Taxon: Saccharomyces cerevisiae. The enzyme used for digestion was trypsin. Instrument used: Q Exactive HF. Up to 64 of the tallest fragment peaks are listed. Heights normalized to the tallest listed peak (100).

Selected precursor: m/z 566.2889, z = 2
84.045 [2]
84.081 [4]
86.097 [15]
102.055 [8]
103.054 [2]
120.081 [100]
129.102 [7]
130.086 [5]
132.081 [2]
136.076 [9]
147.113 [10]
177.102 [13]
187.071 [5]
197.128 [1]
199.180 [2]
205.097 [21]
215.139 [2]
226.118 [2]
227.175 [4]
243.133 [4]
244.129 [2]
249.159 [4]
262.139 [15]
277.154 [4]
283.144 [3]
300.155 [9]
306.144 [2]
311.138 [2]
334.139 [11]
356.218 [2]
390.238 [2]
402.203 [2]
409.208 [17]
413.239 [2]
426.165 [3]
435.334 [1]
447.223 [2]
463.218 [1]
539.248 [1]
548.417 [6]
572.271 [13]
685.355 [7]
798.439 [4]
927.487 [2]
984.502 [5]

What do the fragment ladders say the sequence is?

The 2+ precursor at m/z 566.2889 corresponds to a neutral mass of 1130.563 Da.

y-ion ladder, read starting at the C-terminus, from H2O plus a proton (19.018):
y1 147.113: +128.095 = K
y2 262.139: +115.026 = D
y3 409.208: +147.069 = F
y4 572.271: +163.063 = Y
y5 685.355: +113.084 = L/I
y6 798.439: +113.084 = L/I
y7 927.487: +129.048 = E
y8 984.502: +57.015 = G
What is left from the last y ion to MH+: 147.07 = F

Reading from the N-terminal end, the b series starts at a proton (1.007):
b2 205.097: +204.090 = a gap (could be F + G, in either order)
b3 334.139: +129.042 = E
b4 447.223: +113.084 = L/I

The matched peptide reads FGELLYFDK and has a calculated mass of 1130.565 Da. The mass differences alone cannot distinguish L from I.

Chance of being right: 99%
Peak identities: y1 (147.113), y2 (262.139), y3 (409.208), y4 (572.271), y5 (685.355), y6 (798.439), y7 (927.487), y8 (984.502), b2 (205.097), b3 (334.139), b4 (447.223), y1-H2O (129.102), y1-NH3 (130.086), y2-H2O (244.129), a2 (177.102), a3 (306.144), int GE (187.071), int LL-CO (199.180), int EL-CO (215.139), int LL (227.175), int EL (243.133), int LY-CO (249.159), int LY (277.154), int YF-CO (283.144), int GEL (300.155), int YF (311.138), int ELL (356.218), int LLY (390.238), int GELL (413.239), int YFD (426.165), int LYFD (539.248), imm(E-H2O) (84.045), imm(K-NH3) (84.081), imm(L/I) (86.097), imm(E) (102.055), imm(F) (120.081), imm(Y) (136.076)